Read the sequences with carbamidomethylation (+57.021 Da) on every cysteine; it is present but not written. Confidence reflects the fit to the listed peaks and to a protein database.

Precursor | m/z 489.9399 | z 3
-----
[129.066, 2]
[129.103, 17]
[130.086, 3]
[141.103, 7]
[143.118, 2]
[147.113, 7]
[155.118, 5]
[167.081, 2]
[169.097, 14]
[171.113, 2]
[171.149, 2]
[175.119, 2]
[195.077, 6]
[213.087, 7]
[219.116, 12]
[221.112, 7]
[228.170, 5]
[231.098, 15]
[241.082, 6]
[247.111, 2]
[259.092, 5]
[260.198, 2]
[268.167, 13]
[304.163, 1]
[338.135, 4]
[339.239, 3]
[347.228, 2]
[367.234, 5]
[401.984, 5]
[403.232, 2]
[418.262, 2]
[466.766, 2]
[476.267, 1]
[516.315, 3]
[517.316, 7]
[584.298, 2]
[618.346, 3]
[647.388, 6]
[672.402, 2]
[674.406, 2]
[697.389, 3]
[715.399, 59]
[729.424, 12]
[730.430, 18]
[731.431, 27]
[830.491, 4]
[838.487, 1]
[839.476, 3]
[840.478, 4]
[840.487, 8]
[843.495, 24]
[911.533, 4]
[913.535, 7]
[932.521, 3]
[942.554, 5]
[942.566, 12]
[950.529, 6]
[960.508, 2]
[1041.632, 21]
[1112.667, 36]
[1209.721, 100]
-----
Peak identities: 1209.721 (y12) | 715.399 (y7) | 1112.667 (y11) | 843.495 (y8) | 1041.632 (y10) | 129.103 (y1-H2O) | 231.098 (a2) | 169.097 (int(PA)) | 268.167 (int(PAV)) | 942.566 (y9) | 141.103 (int(PA-CO)) | 147.113 (y1) | 241.082 (b2-H2O) | 259.092 (b2) | 228.170 (int(VK)) | 367.234 (int(PAVV)) | 338.135 (b3-H2O) | 130.086 (y1-NH3) | 618.346 (y6) | 697.389 (y7-H2O) | 260.198 (y2) | 347.228 (y3) | 143.118 (int(AV-CO)) | 418.262 (y4) | 171.113 (int(AV))
Interpretation: EEPAVVKPEAASIK
Match confidence: 0.99
PTMs: none | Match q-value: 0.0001 | Protein match: Uncharacterized protein LOC113496173 isoform X1 (LOC113496173, A0A7E5VRZ5) | Residues: 296-309 | Taxon: Trichoplusia ni | Stretches of unproven order: E9-A10

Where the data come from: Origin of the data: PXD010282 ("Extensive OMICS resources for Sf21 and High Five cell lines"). Species in the dataset: Spodoptera frugiperda and Trichoplusia ni. Sample conditions: strain: High Five; material: cells; extract: tryptic peptides, high pH reversed-phase prefractionated; method: MaxQuant Andromeda peak list, HCD FTMS. Peptides were produced with trypsin as the protease. Fragments with a clear isotope pattern were recalculated as singly charged ions.